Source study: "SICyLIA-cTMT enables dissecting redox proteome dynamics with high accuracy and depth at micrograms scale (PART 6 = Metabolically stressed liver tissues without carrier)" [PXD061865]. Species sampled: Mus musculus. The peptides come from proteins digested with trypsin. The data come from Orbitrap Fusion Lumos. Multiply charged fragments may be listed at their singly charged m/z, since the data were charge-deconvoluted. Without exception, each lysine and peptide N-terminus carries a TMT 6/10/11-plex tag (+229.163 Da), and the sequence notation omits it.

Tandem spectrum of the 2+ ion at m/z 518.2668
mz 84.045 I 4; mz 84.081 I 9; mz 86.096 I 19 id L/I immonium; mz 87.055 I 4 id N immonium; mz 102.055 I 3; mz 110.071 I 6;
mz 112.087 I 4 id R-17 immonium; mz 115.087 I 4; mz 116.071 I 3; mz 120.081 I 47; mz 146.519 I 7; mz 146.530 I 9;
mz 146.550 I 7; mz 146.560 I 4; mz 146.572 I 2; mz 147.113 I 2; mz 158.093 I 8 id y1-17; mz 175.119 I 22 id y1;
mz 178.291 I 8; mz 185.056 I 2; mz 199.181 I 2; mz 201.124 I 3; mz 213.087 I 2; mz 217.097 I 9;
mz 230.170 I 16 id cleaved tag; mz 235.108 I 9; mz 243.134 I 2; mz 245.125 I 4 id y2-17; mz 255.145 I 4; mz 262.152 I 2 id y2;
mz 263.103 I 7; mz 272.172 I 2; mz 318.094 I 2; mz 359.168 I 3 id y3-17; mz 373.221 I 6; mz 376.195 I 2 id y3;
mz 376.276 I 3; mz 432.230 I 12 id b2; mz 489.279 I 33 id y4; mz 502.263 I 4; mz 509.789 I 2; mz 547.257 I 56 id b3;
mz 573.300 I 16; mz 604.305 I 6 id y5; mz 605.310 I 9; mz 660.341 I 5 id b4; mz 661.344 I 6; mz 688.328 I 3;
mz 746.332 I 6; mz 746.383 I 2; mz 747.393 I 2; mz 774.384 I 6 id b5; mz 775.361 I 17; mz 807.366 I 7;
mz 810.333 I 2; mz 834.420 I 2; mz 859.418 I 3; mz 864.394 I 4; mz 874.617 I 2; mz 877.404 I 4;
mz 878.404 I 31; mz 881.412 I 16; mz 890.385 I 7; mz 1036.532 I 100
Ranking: {"SDDLNSR": "98%"}
Modifications: only the fixed ones
Formula: C38[13C]4H71N12[15N]O17
Calculated mass: 1034.5195 Da
Precursor mass error: -0.5 ppm
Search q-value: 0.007
Protein's organism: Mus musculus
Precursor neutral mass: 1034.519 Da
Stretches of unproven order: S1-D2